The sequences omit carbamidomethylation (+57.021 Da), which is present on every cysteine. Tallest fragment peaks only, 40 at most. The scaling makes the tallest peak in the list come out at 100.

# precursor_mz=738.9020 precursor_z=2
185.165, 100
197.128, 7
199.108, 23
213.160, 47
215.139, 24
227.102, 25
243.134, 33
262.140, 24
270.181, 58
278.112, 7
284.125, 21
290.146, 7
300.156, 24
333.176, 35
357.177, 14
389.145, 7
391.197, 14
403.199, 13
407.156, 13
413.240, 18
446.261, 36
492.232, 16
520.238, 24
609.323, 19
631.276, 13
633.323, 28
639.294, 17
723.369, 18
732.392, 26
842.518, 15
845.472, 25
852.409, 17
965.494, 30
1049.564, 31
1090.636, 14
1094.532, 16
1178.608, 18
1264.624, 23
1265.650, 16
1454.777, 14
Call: VLGLELENYLADK (0.99)
Modified residues: none; Formula: C67H109N15O22; Monoisotopic mass: 1475.7872 Da; Mass error: +1.5 ppm; Share of listed intensity explained: 62%; Backbone bonds with an ion: 10 of 12; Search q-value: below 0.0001; Organism: Leishmania mexicana; Precursor neutral mass: 1475.789 Da; Order not shown by the fragments: V1-L2, D12-K13
Interpreted peaks: 185.165: a2, 270.181: b3, 213.160: b2, 446.261: y4, 333.176: y3, 243.134: LE internal, 965.494: y8, 262.140: y2, 300.156: GLE internal, 215.139: LE-CO internal, 520.238: LENY internal, 609.323: y5, 723.369: y6, 413.240: LGLE internal, 852.409: y7, 1094.532: y9, 391.197: NYL internal, 357.177: LEN internal, 407.156: ENY internal, 389.145: ENY-H2O internal, 278.112: NY internal

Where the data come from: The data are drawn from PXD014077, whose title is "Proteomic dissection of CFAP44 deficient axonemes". Sample species: Leishmania mexicana MHOM/GT/2001/U1103. Experimental condition: strain: MHOM/GT/2001/U1103 Cas9 T7; material: flagellar skeletons (axonemes) of promastigotes; genotype: parental (Cas9 T7); extract: detergent- and salt-insoluble flagellar skeleton fraction. Protease for the digest: trypsin. Measured on Q Exactive (HCD).